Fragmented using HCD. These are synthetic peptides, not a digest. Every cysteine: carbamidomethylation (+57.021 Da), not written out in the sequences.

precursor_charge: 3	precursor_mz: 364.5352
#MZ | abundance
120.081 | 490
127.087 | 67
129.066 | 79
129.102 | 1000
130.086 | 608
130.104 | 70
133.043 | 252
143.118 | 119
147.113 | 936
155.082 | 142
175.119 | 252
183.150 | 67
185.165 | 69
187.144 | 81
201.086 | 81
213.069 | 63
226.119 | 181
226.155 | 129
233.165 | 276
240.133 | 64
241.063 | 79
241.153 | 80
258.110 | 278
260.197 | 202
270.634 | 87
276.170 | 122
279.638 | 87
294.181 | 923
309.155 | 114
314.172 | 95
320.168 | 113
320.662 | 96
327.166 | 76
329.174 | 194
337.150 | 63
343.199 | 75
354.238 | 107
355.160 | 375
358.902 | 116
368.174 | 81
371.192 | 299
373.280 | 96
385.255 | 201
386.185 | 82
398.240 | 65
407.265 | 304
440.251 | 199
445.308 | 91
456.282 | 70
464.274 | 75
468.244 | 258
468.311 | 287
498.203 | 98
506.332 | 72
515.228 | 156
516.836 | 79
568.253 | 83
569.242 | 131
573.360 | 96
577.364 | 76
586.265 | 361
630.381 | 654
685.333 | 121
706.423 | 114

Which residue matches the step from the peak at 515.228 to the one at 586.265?
Difference 71.037, in line with alanine (A) (residue mass 71.037).

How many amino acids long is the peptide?
Residue count: 9.

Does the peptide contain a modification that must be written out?
Nope.

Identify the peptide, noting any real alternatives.
CPKEAVIFK
How sure: 99%

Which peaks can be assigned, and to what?
129.102 (y1-H2O+) | 147.113 (y1+) | 294.181 (y2+) | 130.086 (y1-NH3+) | 120.081 (Imm-F) | 586.265 (b5+) | 407.265 (y3+) | 133.043 (a1+) | 515.228 (b4+) | 569.242 (b5-NH3+) | 276.170 (y2-H2O+) | 685.333 (b6+) | 498.203 (b4-NH3+) | 568.253 (b5-H2O+) | 386.185 (b3+) | 368.174 (b3-H2O+) | 506.332 (y4+) | 130.104 (y1-H2O+ iso1)